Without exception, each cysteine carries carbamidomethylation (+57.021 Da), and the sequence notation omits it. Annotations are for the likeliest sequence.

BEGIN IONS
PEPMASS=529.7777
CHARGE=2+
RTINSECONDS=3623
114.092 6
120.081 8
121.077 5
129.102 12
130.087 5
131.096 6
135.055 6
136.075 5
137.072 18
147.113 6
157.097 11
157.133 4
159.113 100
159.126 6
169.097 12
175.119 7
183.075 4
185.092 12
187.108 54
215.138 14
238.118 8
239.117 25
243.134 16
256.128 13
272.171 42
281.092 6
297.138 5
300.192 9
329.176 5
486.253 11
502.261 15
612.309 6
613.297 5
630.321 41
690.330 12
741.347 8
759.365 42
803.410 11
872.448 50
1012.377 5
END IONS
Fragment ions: 175.119 -> y1 | 272.171 -> y2 | 502.261 -> y4 | 630.321 -> y5 | 759.365 -> y6 | 872.448 -> y7 | 187.108 -> b2 | 300.192 -> b3 | 612.309 -> y5-H2O | 613.297 -> y5-NH3 | 741.347 -> y6-H2O | 169.097 -> b2-H2O | 159.113 -> a2 | 215.138 -> internal LE-CO | 243.134 -> internal LE
Best candidate: SVLEQTEPR (high, 99%)
Modifications: none; Theoretical neutral mass: 1057.5404 Da; Precursor error: +0.4 ppm; Share of listed intensity explained: 66%; Cleavages seen: 6 of 8; Precursor neutral mass: 1057.541 Da

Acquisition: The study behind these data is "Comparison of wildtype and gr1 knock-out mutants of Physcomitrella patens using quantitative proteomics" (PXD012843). Species sampled: Physcomitrium patens. The sample: material: protonema; treatment: low light; mixed genotypes: wild type background (plastid roGFP2 sensor line) and gr1 knockout. Digestion: trypsin. Fragmentation: HCD; instrument: Q Exactive.